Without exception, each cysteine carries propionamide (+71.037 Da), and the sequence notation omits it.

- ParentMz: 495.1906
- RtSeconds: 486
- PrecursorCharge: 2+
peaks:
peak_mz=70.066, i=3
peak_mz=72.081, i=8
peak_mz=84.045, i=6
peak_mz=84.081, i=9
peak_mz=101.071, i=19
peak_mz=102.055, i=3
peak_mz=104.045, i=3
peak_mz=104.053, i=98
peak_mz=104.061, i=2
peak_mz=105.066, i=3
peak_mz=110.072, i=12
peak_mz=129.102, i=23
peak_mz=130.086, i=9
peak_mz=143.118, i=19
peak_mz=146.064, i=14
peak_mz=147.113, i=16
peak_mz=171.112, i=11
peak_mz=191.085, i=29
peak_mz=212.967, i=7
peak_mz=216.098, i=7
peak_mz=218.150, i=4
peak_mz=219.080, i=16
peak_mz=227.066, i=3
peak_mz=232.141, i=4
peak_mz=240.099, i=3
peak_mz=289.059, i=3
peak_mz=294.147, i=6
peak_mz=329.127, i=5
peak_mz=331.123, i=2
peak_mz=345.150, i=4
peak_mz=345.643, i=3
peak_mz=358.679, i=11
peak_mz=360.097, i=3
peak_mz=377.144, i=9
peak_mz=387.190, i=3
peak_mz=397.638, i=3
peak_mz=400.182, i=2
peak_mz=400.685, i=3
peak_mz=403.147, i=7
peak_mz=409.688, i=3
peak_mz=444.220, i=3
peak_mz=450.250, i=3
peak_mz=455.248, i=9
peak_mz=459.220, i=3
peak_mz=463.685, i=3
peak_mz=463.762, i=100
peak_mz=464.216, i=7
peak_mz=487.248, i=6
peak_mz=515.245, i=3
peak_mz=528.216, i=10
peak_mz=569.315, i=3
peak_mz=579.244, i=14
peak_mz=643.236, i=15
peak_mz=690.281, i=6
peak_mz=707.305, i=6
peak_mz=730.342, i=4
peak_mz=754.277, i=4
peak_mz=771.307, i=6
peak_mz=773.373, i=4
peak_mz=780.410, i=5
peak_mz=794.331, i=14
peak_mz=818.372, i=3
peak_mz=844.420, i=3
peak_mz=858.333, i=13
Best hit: MSQDSM(ox)M(ox)K
Reliability: 99%
Runners-up: nothing close
Chemical formula: C36H64N10O16S3; Monoisotopic mass: 988.3664 Da; Error: +0.3 ppm; Bond coverage: 6 of 7; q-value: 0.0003; Neutral mass: 988.367 Da
Ion assignments: 104.053 (M immonium), 191.085 (a2), 129.102 (y1-H2O), 101.071 (Q immonium), 219.080 (b2), 147.113 (y1), 643.236 (y5), 579.244 (y5-CH4SO), 794.331 (y7-CH4SO), 858.333 (y7), 528.216 (y4), 377.144 (y6-H2O²⁺), 84.081 (K-NH3 immonium), 130.086 (y1-NH3), 464.216 (y4-CH4SO), 294.147 (y2), 771.307 (y6), 707.305 (y6-CH4SO), 84.045 (Q-NH3 immonium), 329.127 (b3-H2O), 754.277 (y6-NH3), 331.123 (internal-SQD)

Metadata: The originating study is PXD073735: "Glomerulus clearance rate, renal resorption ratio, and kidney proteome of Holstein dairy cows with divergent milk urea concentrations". The origin of the sample is Bos taurus. Sample conditions: strain: German Holstein; material: kidney cortex and medulla; medium: total mixed ration, 15% crude protein. Protein cleavage by trypsin. Instrument of acquisition: Q Exactive HF.